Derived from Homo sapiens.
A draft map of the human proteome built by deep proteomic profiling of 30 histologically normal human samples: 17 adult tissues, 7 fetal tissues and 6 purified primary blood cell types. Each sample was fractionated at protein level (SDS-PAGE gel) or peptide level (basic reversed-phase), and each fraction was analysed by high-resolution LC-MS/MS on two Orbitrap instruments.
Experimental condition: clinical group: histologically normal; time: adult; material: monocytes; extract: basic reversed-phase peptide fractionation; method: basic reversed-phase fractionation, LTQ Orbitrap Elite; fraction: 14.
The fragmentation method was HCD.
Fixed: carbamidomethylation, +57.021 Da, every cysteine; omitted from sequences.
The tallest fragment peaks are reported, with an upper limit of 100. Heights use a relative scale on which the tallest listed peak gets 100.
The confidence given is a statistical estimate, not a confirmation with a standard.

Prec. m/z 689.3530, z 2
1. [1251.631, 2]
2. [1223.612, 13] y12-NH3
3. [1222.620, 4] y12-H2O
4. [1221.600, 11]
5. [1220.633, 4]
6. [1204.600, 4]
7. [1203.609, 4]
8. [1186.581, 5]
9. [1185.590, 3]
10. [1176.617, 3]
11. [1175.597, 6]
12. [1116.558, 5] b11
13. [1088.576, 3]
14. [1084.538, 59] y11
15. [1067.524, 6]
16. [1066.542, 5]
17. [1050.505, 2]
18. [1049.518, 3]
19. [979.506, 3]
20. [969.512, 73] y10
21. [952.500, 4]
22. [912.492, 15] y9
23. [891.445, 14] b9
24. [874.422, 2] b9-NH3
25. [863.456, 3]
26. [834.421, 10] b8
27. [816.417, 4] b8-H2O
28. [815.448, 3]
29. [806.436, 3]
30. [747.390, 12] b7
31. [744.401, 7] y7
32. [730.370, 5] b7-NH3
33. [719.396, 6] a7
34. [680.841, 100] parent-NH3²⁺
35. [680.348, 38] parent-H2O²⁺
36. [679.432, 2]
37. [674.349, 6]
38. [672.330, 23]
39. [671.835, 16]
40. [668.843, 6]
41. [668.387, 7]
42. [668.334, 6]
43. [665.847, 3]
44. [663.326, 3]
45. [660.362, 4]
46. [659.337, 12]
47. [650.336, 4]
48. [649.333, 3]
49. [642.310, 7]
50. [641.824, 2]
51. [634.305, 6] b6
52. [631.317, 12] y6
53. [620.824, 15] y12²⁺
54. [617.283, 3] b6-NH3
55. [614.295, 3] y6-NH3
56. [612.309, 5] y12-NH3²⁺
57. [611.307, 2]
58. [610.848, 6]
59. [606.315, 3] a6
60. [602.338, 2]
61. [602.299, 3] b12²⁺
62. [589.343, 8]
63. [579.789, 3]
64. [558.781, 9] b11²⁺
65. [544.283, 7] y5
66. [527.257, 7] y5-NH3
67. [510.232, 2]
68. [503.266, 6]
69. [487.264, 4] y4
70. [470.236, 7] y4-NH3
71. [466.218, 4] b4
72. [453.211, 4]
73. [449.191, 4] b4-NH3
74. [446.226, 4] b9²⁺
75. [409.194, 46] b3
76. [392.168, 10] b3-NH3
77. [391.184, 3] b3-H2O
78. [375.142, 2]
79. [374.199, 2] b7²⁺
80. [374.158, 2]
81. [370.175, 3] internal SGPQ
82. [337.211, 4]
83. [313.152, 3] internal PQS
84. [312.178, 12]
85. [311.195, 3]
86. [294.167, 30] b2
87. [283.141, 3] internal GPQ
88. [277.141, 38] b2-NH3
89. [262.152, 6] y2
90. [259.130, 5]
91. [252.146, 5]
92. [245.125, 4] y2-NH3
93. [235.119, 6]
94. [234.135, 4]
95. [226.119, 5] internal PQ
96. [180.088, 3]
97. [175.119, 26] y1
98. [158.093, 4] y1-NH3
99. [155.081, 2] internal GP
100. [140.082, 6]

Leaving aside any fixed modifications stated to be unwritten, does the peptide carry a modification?
No, none to report.

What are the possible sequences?
HRDGPALSGPQSR - firm, 99%

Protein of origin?
Thymidine phosphorylase (TYMP, P19971), residues 441 to 453.

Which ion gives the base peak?
m/z 680.841 corresponds to parent-NH3²⁺, i.e. the whole peptide after loss of ammonia.

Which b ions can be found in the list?
b2, b3, b4, b6, b7, b8, b9, b11 and b12.

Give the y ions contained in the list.
y1, y2, y4, y5, y6, y7, y9, y10, y11 and y12.